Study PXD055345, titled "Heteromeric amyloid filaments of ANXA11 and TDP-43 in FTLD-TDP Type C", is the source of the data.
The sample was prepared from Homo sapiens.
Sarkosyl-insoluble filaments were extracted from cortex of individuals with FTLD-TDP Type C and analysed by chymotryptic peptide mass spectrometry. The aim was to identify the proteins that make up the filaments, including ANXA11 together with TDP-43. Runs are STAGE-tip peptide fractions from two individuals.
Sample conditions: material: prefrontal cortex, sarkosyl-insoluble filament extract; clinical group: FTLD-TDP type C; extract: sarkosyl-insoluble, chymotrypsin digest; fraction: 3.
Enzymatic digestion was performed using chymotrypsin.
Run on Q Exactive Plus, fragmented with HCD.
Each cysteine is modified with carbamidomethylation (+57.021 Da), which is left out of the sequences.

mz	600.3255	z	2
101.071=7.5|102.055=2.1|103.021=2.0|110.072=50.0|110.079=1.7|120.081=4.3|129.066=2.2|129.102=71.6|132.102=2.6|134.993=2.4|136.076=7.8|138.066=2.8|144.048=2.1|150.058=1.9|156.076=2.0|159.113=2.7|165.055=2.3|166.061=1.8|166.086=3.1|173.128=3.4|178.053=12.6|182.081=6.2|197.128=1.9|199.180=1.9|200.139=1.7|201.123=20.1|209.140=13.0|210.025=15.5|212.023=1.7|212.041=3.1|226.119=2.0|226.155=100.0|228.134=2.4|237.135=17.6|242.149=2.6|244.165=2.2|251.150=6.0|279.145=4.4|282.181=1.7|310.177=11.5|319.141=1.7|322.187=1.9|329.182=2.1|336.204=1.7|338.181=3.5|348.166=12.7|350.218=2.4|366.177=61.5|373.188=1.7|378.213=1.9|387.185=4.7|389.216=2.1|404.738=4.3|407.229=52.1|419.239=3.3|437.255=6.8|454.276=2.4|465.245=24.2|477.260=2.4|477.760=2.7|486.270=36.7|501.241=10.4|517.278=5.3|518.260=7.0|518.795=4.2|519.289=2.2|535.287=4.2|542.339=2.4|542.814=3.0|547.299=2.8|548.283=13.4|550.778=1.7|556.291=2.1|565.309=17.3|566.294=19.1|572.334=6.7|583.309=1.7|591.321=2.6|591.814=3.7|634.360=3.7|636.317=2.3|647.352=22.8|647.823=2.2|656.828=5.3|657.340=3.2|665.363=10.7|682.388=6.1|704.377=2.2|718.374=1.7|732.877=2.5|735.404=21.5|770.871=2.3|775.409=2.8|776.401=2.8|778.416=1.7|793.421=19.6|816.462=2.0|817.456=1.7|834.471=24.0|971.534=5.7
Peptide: DIHVTVQPKY - 99%
Molecular formula: C55H86N14O16; Error: +1.5 ppm; Matched intensity: 70%; Organism: Homo sapiens
Peak assignments: 182.081 y1 | 310.177 y2 | 407.229 y3 | 535.287 y4 | 634.360 y5 | 735.404 y6 | 834.471 y7 | 971.534 y8 | 486.270 y8++ | 542.814 y9++ | 366.177 b3 | 465.245 b4 | 566.294 b5 | 665.363 b6 | 793.421 b7 | 389.216 y3-H2O | 517.278 y4-H2O | 518.260 y4-NH3 | 718.374 y6-NH3 | 816.462 y7-H2O | 477.260 y8-H2O++ | 477.760 y8-NH3++ | 348.166 b3-H2O | 548.283 b5-H2O | 647.352 b6-H2O | 775.409 b7-H2O | 776.401 b7-NH3 | 201.123 a2 | 338.181 a3 | 591.321 parent-H2O++ | 591.814 parent-NH3++ | 200.139 int. VQ-CO | 209.140 int. HV-CO | 226.119 int. QP | 226.155 int. PK | 228.134 int. VQ | 237.135 int. HV | 251.150 int. IH | 329.182 int. TVQ | 350.218 int. IHV | 101.071 imm. Q | 110.072 imm. H | 136.076 imm. Y